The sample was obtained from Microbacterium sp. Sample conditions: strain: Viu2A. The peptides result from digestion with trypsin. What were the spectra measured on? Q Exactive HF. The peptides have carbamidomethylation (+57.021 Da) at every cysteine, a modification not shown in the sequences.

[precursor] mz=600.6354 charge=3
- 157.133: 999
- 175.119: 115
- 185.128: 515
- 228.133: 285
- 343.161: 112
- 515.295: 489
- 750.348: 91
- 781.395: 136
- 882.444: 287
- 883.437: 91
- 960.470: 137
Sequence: AIVQDYVETHEPVGSR
ID confidence: 90%
Competing matches: none found
Molecular formula: C78H122N22O27
Calculated monoisotopic mass: 1798.8850 Da
Mass error: -0.3 ppm
Bonds covered: 5 of 15
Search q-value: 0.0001
From protein: Heat-inducible transcription repressor HrcA (hrcA, A0AAJ5VDX5)
Measured neutral mass: 1798.884 Da
Residues the ladder does not order: A1-I2, V3-E8, H10-E11, P12-S15
Identified fragments: {"157.133": "a2", "175.119": "y1", "185.128": "b2", "228.133": "int(VQ)", "343.161": "int(VQD)", "515.295": "y5", "750.348": "y13-NH3++", "781.395": "y7", "882.444": "y8"}